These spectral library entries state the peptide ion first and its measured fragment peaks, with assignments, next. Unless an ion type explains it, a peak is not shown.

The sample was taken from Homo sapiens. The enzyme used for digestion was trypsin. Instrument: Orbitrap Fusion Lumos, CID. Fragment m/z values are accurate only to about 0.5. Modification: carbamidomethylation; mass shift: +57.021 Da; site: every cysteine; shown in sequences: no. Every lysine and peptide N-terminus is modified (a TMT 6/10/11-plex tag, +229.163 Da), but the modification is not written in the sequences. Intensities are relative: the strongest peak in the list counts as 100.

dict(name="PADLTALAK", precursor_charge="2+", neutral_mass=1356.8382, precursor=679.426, MZ=[370.31, 376.31, 398.31, 447.34, 513.33, 514.43, 560.47, 626.45, 631.48, 670.46, 709.56, 727.44, 732.54, 780.46, 798.54, 845.62, 846.52, 883.55, 911.60, 942.76, 960.55, 982.64, 1031.69], ab=[3, 14, 8, 24, 100, 2, 15, 17, 16, 20, 2, 13, 26, 5, 18, 82, 6, 3, 20, 3, 12, 16, 3], annotation=["a2", "y1", "b2", "y2", "b3", "b3 iso1", "y3", "b4", "y4", "parent-18^2", "b5-18", "b5", "y5", "b6-18", "b6", "y6", "y6 iso1", "a7", "b7", "y7-18", "y7", "b8", "y8"])
ID confidence: 99%

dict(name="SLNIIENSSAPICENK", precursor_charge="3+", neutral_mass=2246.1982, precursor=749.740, MZ=[376.32, 473.38, 490.37, 491.37, 495.56, 531.13, 542.11, 551.12, 574.59, 585.64, 619.42, 621.22, 657.50, 658.53, 770.55, 779.43, 780.49, 899.60, 900.61, 989.62, 1013.71, 1014.55, 1060.68, 1100.64, 1147.66, 1187.74, 1241.72, 1242.66, 1258.69], ab=[5, 3, 10, 3, 82, 17, 8, 58, 6, 22, 9, 100, 8, 4, 11, 19, 8, 9, 5, 79, 4, 3, 7, 2, 3, 4, 3, 2, 25], annotation=["y1", "y2-17", "y2", "y2 iso1", "y6^2", "y7^2", "b8-18^2", "b8^2", "y8^2", "b9-18^2", "y3", "b10-18^2", "b4", "b4 iso1", "b5", "y4", "y4 iso1", "b6", "b6 iso1", "y6", "b7", "b7 iso1", "y7", "b8", "y8", "b9", "b10-17", "b10-17 iso1", "b10"])
ID confidence: 99%

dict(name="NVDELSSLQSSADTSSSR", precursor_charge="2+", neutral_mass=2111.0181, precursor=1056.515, MZ=[344.27, 415.35, 436.25, 443.38, 519.28, 537.32, 558.41, 652.33, 659.46, 687.44, 723.42, 772.48, 800.54, 810.45, 869.57, 887.53, 897.50, 956.56, 974.59, 1007.55, 1008.53, 1025.58, 1047.69, 1069.69, 1087.66, 1138.59, 1215.76, 1225.65, 1284.78, 1294.65, 1302.75, 1312.71, 1313.73, 1371.73, 1389.76, 1425.76, 1442.79, 1460.85, 1536.75, 1554.77, 1555.80, 1557.82, 1575.83, 1651.75, 1669.80, 1676.87, 1768.90, 1937.96], ab=[11, 6, 5, 13, 6, 76, 86, 8, 6, 47, 7, 7, 34, 11, 8, 19, 29, 17, 15, 6, 10, 24, 16, 16, 15, 18, 35, 28, 5, 6, 11, 55, 5, 7, 7, 37, 8, 8, 23, 100, 8, 7, 100, 5, 32, 6, 15, 5], annotation=["b1", "a2", "y4", "b2", "y5-18", "y5", "b3", "y6", "a4", "b4", "y7", "a5", "b5", "y8", "b6-18", "b6", "y9", "b7-18", "b7", "y10-18", "y10-17", "y10", "parent-18^2", "b8-18", "b8", "y11", "b9", "y12", "b10-18", "y13-18", "b10", "y13", "y13 iso1", "b11-18", "b11", "y14", "b12-18", "b12", "y15-18", "y15", "y15 iso1", "b13-18", "b13", "y16-18", "y16", "b14", "y17", "b17"])
ID confidence: 99%